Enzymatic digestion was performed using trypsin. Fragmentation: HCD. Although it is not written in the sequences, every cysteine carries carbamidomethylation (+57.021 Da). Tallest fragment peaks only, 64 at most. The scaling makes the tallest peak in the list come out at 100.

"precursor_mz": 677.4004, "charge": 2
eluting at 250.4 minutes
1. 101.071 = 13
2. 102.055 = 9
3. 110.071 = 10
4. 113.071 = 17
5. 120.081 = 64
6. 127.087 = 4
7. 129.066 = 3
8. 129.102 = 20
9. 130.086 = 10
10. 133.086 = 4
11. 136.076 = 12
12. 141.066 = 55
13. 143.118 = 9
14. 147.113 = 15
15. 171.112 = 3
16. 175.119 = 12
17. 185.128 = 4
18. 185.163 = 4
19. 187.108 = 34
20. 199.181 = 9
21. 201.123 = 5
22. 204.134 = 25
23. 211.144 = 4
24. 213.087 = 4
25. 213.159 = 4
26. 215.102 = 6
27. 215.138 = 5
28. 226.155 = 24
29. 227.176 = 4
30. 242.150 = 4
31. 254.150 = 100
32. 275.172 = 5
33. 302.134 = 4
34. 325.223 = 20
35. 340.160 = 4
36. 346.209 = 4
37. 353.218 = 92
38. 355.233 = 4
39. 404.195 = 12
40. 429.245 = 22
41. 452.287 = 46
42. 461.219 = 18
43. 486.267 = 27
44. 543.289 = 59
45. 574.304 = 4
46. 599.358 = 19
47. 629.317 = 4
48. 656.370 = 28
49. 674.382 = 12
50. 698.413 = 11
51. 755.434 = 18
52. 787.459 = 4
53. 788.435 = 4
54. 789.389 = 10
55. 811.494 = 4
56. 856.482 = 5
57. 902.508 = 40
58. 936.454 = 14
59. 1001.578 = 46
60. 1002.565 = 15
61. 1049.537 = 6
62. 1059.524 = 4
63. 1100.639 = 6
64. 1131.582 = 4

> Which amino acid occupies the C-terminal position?
Lysine, K.

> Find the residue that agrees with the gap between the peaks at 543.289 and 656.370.
Spacing 113.081 -> leucine or isoleucine (L/I), residue mass 113.084.

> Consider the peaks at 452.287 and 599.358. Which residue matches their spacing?
Spacing 147.071 -> phenylalanine (F), residue mass 147.068.

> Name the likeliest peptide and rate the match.
(+43.01)-PLVVFVLGGPGAGK (99%)

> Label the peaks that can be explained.
ion	m/z
b2	254.150
b3	353.218
Imm-F	120.081
y7	543.289
b1	141.066
b4	452.287
y11	1001.578
y10	902.508
y2-NH3	187.108
y8	656.370
y6	486.267
y2	204.134
a2	226.155
y5	429.245
a3	325.223
y1-H2O	129.102
b5	599.358
y9	755.434
a1	113.071
y1	147.113
internal GA-CO	101.071
y1-NH3	130.086
internal LG-CO	143.118
y12	1100.639
y3	275.172
internal LV	213.159
internal LV-CO	185.163
internal VVF	346.209
internal GA	129.066
internal LG	171.112
Likely co-fragmented peptide: DVTEALILQLFSQIGPCK, charge 3, m/z 678.03; its peaks: b2 215.102, y3 404.195, y4 461.219, y5 574.304, b6 629.317, y7 789.389, y8 936.454, y9 1049.537